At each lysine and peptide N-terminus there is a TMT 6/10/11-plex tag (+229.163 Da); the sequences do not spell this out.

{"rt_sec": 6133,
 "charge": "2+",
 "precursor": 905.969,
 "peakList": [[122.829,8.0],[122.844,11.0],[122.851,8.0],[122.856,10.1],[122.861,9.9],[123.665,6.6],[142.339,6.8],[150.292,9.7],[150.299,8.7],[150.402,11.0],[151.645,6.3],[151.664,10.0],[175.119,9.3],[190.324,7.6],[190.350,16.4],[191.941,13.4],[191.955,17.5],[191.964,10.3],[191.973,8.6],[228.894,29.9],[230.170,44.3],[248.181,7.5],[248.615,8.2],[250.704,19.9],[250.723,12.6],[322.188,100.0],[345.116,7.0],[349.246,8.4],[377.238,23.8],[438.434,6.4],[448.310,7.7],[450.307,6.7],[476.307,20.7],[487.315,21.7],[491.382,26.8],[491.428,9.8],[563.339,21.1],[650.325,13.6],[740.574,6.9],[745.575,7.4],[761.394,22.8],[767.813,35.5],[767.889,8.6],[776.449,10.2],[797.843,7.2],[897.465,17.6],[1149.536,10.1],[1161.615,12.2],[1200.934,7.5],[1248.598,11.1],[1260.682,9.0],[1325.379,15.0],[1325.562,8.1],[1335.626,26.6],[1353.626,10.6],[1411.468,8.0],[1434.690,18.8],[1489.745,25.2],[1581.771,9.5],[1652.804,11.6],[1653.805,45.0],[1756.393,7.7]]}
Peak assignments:
ion	m/z
y1	175.119
tag ion	230.170
y2	322.188
a1	349.246
b1	377.238
a2	448.310
b2	476.307
b3	563.339
y5	650.325
b5	776.449
y9	1149.536
b8	1161.615
y10	1248.598
b9	1260.682
y11	1335.626
y12	1434.690
b11	1489.745
Call: FVSVNQQEVNDFR (prob. 99%)
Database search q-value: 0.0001
Protein's organism: Lacticaseibacillus rhamnosus

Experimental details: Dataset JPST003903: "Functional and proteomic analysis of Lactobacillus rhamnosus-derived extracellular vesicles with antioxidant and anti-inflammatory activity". The sample comes from Lacticaseibacillus rhamnosus. The study compares the proteomes of naturally secreted extracellular vesicles (EVs) and artificially generated cell-derived vesicles (CDVs) from a water kefir isolate of Lactobacillus rhamnosus. The vesicle types were also compared in antioxidant and anti-inflammatory cell assays. Six samples were TMT 6-plex labelled and pooled into one LC-MS/MS run. The protease here was trypsin. MS2 fragmentation method: HCD.